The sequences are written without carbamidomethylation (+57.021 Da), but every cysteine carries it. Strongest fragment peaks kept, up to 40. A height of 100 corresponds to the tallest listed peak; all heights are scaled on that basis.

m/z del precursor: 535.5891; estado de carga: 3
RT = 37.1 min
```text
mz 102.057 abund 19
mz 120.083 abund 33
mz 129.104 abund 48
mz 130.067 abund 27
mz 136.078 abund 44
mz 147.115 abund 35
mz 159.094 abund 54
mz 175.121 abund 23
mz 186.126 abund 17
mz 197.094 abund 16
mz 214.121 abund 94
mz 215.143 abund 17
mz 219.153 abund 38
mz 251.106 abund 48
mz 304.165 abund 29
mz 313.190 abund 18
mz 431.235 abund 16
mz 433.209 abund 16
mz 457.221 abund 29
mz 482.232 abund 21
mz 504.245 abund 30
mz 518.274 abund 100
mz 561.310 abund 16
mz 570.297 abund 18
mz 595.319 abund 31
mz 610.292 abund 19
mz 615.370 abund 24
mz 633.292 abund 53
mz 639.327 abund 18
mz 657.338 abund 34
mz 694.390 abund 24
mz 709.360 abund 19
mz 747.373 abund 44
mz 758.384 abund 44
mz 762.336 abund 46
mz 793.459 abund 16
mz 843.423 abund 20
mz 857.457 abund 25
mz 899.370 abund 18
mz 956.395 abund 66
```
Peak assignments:
  159.094 W immonium
  633.292 y5
  762.336 y6
  657.338 b6
  504.245 y4
  457.221 b4
  304.165 y2
  175.121 y1
  843.423 b7
  102.057 E immonium
  639.327 b6-H2O
  433.209 y3
Possible peptides: {"GRNEISWEEAEER": "99%"}
Modifications: none
Formula: C66H101N21O26
Theoretical neutral mass: 1603.7227 Da
Precursor mass error: +14.2 ppm
Cleavages seen: 8 of 12
Protein match: Replication restart protein PriA (priA, A0AAW9K0J3)
Observed mass: 1603.745 Da
Residues the ladder does not order: G1-E4, I5-S6

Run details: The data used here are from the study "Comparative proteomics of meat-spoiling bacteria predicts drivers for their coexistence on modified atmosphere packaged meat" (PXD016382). Conditions of this sample: material: bacterial cells; medium: meat simulation medium; time: exponential growth phase. Digestion enzyme: trypsin. The spectra come from Q Exactive HF-X, and fragmentation was by HCD.